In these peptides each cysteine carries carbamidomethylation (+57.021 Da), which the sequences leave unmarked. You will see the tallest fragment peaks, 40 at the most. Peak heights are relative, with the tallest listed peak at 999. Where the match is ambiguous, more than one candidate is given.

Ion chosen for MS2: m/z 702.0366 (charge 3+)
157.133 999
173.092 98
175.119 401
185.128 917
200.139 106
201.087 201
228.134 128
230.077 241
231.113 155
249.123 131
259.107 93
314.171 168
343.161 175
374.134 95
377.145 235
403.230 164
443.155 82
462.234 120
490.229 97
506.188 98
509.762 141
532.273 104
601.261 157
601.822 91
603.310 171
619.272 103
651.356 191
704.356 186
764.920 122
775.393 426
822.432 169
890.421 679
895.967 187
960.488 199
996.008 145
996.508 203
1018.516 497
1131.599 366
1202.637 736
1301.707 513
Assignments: y1 = 175.12 | y3 = 403.23 | y4 = 532.27 | y5 = 603.31 | y6 = 704.36 | y7 = 775.39 | y8 = 890.42 | y9 = 1018.52 | y9++ = 509.76 | y10 = 1131.60 | y11 = 1202.64 | y11++ = 601.82 | y12 = 1301.71 | y12++ = 651.36 | y14++ = 764.92 | y15++ = 822.43 | y16++ = 895.97 | y17++ = 960.49 | y18++ = 996.01 | b2 = 185.13 | b3 = 314.17 | a2 = 157.13 | int AT = 173.09 | int NI-CO = 200.14 | int AE = 201.09 | int NI = 228.13 | int DN = 230.08 | int DNI = 343.16 | int FDN = 377.15 | int FDNI = 490.23 | int EFDN = 506.19 | y18++ isotope = 996.51
Putative peptide: LAEFDNIVALKDATAELDR [0.99]
Calculated monoisotopic mass: 2103.0848 Da | Precursor mass error: +1.5 ppm | Intensity explained: 91% | Protein: 4-hydroxy-tetrahydrodipicolinate synthase (dapA, B6EJT2) | Position in protein: 151-169 | Residues whose order the peaks leave open: N6-I7, L17-D18

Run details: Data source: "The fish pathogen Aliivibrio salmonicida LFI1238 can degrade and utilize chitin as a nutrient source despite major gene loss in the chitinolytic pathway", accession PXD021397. The sample is from Aliivibrio salmonicida LFI1238. Sample details: strain: LFI1238; medium: minimal medium with 1% beta-chitin as sole carbon source; time: mid-exponential phase. Enzyme: trypsin. Fragmentation by HCD; spectra measured on Q Exactive.